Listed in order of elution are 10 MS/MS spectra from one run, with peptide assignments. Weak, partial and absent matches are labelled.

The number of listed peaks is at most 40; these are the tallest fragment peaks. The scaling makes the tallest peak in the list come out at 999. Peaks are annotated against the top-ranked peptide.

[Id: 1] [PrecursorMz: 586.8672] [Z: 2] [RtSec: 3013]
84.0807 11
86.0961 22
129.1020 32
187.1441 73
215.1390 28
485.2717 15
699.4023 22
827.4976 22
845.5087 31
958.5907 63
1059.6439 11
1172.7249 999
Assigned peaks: 845.5087: y7; 958.5907: y8 +I; 215.1390: b2 +TL; 699.4023: b6; 827.4976: y7-H2O; 187.1441: a2; 1172.7249: prec; 84.0807: K-NH3 immonium; 86.0961: L/I immonium
Likeliest peptide: TLINKEITKI
Confidence: 0.90
Modifications: none
Precursor mass error: +1.9 ppm
Species: Homo sapiens
Order not fixed by the main ion series: T1-L2, N4-E6, I7-I10

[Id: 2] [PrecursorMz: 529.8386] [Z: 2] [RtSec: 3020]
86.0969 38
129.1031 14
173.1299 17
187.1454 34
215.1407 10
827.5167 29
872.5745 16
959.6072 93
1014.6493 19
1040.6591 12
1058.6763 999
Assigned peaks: 215.1407: b2 +TL; 827.5167: y7-NH3; 187.1454: a2; 86.0969: L/I immonium
Likeliest peptide: TLLRTIRSV
Confidence: 0.60

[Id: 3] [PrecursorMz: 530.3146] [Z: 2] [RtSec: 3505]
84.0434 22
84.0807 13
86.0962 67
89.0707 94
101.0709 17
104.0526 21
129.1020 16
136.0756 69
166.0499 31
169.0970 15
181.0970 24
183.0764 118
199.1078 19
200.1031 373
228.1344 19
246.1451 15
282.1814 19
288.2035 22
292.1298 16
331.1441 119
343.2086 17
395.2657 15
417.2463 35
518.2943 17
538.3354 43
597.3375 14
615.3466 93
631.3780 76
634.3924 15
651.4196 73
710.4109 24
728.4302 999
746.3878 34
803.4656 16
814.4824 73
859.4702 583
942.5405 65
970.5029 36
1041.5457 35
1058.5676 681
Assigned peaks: 246.1451: y2 +QV; 803.4656: y7; 538.3354: b5; 651.4196: b6 +L; 814.4824: b7 +Y; 942.5405: b8 +Q; 228.1344: y2-H2O; 634.3924: b6-NH3; 84.0434: Q-NH3 immonium; 84.0807: K-NH3 immonium; 86.0962: L/I immonium; 101.0709: Q immonium; 136.0756: Y immonium
Likeliest peptide: KQPAILYQV
Confidence: 0.90
Modifications: none
Precursor mass error: +2.1 ppm
Species: Homo sapiens
Order not fixed by the main ion series: K1-Q2, P3-I5

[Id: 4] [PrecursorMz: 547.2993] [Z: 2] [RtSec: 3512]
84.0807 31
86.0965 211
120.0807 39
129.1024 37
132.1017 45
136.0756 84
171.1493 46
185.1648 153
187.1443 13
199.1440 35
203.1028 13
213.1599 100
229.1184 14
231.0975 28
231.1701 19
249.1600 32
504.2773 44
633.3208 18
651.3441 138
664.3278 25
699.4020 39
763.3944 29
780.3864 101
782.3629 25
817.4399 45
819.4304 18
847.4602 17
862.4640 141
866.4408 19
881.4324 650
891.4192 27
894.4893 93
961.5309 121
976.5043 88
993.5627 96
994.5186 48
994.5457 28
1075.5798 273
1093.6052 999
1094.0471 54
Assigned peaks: 504.2773: y4; 651.3441: y5 +F; 780.3864: y6 +E; 881.4324: y7 +T; 994.5186: y8 +L; 213.1599: b2 +VL; 847.4602: b7; 976.5043: b8 +E; 229.1184: y2-H2O; 185.1648: a2; 86.0965: L/I immonium; 120.0807: F immonium
Likeliest peptide: VLTEFTREV
Confidence: 0.99
Modifications: none
Precursor mass error: +2.3 ppm
Species: Homo sapiens
Order not fixed by the main ion series: T6-R7

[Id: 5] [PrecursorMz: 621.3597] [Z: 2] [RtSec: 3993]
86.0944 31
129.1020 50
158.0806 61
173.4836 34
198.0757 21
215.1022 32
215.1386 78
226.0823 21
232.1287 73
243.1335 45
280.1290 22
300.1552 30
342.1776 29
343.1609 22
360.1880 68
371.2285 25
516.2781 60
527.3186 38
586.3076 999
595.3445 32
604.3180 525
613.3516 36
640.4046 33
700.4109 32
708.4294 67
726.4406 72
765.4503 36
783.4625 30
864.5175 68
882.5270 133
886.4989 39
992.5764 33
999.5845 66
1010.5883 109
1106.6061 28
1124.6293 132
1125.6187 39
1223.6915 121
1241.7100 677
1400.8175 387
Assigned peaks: 232.1287: y2 +NV; 360.1880: y3 +Q; 516.2781: y5 +GV; 886.4989: y8 +KEI; 999.5845: y9 +L; 243.1335: b2 +EI; 613.3516: b5 +LKE; 726.4406: b6 +I; 783.4625: b7 +G; 882.5270: b8 +V; 1010.5883: b9 +Q; 1124.6293: b10 +N; 215.1022: y2-NH3; 342.1776: y3-H2O; 343.1609: y3-NH3; 595.3445: b5-H2O; 708.4294: b6-H2O; 765.4503: b7-H2O; 864.5175: b8-H2O; 992.5764: b9-H2O; 215.1386: a2; 1241.7100: prec; 300.1552: internal EIG; 371.2285: internal LKE; 86.0944: L/I immonium
Likeliest peptide: EILKEIGVQNV
Confidence: 0.99
Modifications: none
Precursor mass error: +1.7 ppm
Species: Homo sapiens
Order not fixed by the main ion series: E1-I2, K4-E5

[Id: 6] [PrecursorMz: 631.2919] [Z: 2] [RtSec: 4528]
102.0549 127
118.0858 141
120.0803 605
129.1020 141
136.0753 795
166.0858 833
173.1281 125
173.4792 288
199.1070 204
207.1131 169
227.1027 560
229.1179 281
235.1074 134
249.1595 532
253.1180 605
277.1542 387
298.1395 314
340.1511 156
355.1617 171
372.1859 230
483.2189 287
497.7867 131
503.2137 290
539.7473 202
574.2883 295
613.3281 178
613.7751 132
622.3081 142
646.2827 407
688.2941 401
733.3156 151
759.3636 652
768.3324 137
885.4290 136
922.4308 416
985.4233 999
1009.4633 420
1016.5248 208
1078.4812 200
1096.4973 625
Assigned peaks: 166.0858: y1 +F; 253.1180: y2 +S; 340.1511: y3 +S; 503.2137: y4 +Y; 688.2941: y6 +GQ; 985.4233: y9 +PEA; 277.1542: b2 +YL; 574.2883: b5 +PEA; 759.3636: b7 +GQ; 922.4308: b8 +Y; 1009.4633: b9 +S; 1096.4973: b10 +S; 235.1074: y2-H2O; 1078.4812: b10-H2O; 249.1595: a2; 199.1070: internal PE-CO; 227.1027: internal PE; 298.1395: internal PEA; 355.1617: internal PEAG; 483.2189: internal PEAGQ; 646.2827: internal PEAGQY; 102.0549: E immonium; 120.0803: F immonium; 136.0753: Y immonium
Likeliest peptide: YLPEAGQYSSF
Confidence: 0.99
Modifications: none
Precursor mass error: +2.4 ppm
Order not fixed by the main ion series: Y1-L2, P3-A5, G6-Q7

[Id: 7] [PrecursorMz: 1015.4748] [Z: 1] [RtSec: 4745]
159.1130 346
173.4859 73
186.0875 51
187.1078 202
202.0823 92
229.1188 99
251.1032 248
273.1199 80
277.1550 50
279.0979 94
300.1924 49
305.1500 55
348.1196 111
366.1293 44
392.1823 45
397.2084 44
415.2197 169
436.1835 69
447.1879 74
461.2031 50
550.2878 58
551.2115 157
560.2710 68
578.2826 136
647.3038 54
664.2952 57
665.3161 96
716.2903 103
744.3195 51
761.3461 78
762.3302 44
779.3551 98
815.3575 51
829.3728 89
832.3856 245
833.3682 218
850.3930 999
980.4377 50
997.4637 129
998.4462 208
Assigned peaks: 716.2903: y6; 829.3728: y7 +I; 187.1078: b2 +SV; 300.1924: b3 +I; 415.2197: b4 +D; 578.2826: b5 +Y; 665.3161: b6 +S; 779.3551: b7 +N; 850.3930: b8 +A; 397.2084: b4-H2O; 560.2710: b5-H2O; 647.3038: b6-H2O; 761.3461: b7-H2O; 762.3302: b7-NH3; 832.3856: b8-H2O; 833.3682: b8-NH3; 159.1130: a2; 550.2878: a5; 997.4637: prec-H2O; 998.4462: prec-NH3; 186.0875: internal NA; 202.0823: internal SN; 229.1188: internal ID; 251.1032: internal YS; 273.1199: internal SNA; 279.0979: internal DY; 348.1196: internal DYS-H2O; 366.1293: internal DYS; 392.1823: internal IDY; 436.1835: internal YSNA
Likeliest peptide: SVIDYSNAF
Confidence: 0.99
Modifications: none
Precursor mass error: +1.7 ppm
Species: Homo sapiens
Order not fixed by the main ion series: S1-V2

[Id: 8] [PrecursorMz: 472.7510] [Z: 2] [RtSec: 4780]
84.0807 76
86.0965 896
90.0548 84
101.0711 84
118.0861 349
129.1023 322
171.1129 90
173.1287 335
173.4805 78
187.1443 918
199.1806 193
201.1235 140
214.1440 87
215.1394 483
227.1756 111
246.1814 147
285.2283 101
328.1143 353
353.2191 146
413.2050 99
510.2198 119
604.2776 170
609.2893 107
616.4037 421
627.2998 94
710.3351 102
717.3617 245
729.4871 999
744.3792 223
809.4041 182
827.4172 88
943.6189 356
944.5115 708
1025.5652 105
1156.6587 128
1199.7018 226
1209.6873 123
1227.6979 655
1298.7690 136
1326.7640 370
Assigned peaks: 118.0861: y1 +V; 744.3792: y7; 201.1235: b2 +SL; 413.2050: b4 +PD; 827.4172: b8; 510.2198: b5-H2O; 710.3351: b7-H2O; 809.4041: b8-H2O; 173.1287: a2; 328.1143: internal PDD; 627.2998: internal PDDISV; 86.0965: L/I immonium
Likeliest peptide: SLPDDISVV
Confidence: 0.90
Modifications: none
Precursor mass error: +1.3 ppm
Species: Homo sapiens
Order not fixed by the main ion series: S1-L2, P3-D4, D5-V8

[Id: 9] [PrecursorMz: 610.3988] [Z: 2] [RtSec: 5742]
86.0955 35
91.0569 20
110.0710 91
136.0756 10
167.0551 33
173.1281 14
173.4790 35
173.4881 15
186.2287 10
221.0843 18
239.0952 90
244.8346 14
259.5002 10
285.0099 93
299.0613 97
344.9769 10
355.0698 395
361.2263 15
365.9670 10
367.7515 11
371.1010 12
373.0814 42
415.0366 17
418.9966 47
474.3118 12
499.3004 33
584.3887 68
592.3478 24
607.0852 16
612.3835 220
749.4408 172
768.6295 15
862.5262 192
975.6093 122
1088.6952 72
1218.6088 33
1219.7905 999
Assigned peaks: 499.3004: b5; 612.3835: b6 +L; 749.4408: b7 +H; 862.5262: b8 +L; 975.6093: b9 +L; 1088.6952: b10 +L; 584.3887: a6; 1219.7905: prec; 86.0955: L/I immonium; 110.0710: H immonium
Likeliest peptide: RLSAALHLLLL
Confidence: 0.99
Modifications: none
Precursor mass error: +1.5 ppm
Species: Homo sapiens
Order not fixed by the main ion series: R1-A5

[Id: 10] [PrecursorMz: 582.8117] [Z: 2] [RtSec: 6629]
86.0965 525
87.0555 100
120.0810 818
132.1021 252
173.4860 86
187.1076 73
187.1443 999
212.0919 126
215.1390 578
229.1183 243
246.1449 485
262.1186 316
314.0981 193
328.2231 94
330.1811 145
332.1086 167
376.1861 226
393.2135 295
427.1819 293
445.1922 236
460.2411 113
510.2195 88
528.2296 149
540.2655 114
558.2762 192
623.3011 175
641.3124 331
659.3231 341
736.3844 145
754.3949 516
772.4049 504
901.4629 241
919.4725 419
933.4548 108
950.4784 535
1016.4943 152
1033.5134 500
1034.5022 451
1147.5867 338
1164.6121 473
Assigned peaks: 132.1021: y1 +L; 246.1449: y2 +N; 393.2135: y3 +F; 950.4784: y8; 215.1390: b2 +TI; 328.2231: b3 +I; 558.2762: b5 +DD; 659.3231: b6 +T; 772.4049: b7 +I; 919.4725: b8 +F; 1033.5134: b9 +N; 229.1183: y2-NH3; 376.1861: y3-NH3; 933.4548: y8-NH3; 540.2655: b5-H2O; 641.3124: b6-H2O; 754.3949: b7-H2O; 901.4629: b8-H2O; 1016.4943: b9-NH3; 187.1443: a2; 1164.6121: prec; 262.1186: internal FN; 314.0981: internal DDT-H2O; 332.1086: internal DDT; 445.1922: internal IDDT; 86.0965: L/I immonium; 87.0555: N immonium; 120.0810: F immonium
Likeliest peptide: TIIDDTIFNL
Confidence: 0.99
Modifications: none
Precursor mass error: +1.2 ppm
Species: Homo sapiens
Order not fixed by the main ion series: T1-I2

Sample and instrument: Sample origin: Homo sapiens. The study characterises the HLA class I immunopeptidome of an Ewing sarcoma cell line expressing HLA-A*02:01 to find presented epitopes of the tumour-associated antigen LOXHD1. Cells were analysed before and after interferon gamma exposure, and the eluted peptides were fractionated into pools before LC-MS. Sample conditions: run type: fraction series; strain: SK-N-MC expressing HLA-A*02:01; material: cells; health: Ewing sarcoma; treatment: untreated; extract: HLA class I peptides (bb7.2 immunoprecipitation); fraction: 1. No protease digestion was performed before the peptides were measured. MS used: Orbitrap Fusion.